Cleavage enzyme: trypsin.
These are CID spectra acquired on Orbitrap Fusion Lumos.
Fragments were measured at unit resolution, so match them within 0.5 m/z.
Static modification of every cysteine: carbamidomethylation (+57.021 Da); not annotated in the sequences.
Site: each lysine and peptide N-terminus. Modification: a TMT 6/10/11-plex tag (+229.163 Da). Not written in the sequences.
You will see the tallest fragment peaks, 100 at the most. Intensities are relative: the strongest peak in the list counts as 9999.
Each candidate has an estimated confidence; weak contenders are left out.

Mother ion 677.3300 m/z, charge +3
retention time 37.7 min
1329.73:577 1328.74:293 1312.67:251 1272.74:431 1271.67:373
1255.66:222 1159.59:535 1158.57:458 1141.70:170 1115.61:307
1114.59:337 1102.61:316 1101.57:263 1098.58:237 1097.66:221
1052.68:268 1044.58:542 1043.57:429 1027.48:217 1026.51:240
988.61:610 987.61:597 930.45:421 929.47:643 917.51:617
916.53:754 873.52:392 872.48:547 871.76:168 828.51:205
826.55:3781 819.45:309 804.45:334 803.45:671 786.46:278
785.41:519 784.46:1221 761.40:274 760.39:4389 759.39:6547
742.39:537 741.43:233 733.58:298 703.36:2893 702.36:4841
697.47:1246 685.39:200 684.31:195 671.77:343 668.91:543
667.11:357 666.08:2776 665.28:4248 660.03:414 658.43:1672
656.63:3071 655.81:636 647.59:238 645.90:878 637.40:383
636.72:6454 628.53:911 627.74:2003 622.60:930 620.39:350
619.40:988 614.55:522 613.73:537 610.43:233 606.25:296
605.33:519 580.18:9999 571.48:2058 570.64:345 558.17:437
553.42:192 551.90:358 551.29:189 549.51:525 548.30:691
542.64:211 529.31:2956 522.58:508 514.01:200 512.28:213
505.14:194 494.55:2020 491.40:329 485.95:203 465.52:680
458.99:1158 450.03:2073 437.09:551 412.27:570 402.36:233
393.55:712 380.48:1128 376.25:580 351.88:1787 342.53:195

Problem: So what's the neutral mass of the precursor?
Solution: The m/z less the proton mass (1.00728), all multiplied by 3, is 2028.968 Da.

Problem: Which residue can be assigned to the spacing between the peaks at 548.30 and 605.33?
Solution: Here the gap is 57.03, a match for glycine (G) with its residue mass of 57.02.

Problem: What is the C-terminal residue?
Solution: That is arginine (R).

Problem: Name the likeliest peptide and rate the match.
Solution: DGDGQTLANGLGPGGDSNR
P(correct): 0.99

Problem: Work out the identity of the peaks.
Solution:
351.88 y7^2+ or b5^2+
376.25 y3
380.48 y8^2+
458.99 b7^2+
491.40 y4
494.55 b8^2+
548.30 y5
580.18 b10^2+
605.33 y6
636.72 b11^2+
665.28 y14^2+ or b12^2+
702.36 y7 or b5
759.39 y8
803.45 b6
804.45 b6 13C
872.48 y9
873.52 y9 13C
916.53 b7
929.47 y10
930.45 y10 13C
987.61 b8
1043.57 y11
1101.57 b9
1114.59 y12
1158.57 b10
1271.67 b11

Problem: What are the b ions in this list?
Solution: b6, b7, b8, b9, b10 and b11.

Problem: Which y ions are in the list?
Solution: y3, y4, y5, y6, y8, y9, y10, y11 and y12.

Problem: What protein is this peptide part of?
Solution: Liprin-alpha-3 (PPFIA3, O75145), residues 215 to 233.

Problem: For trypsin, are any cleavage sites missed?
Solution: It has none.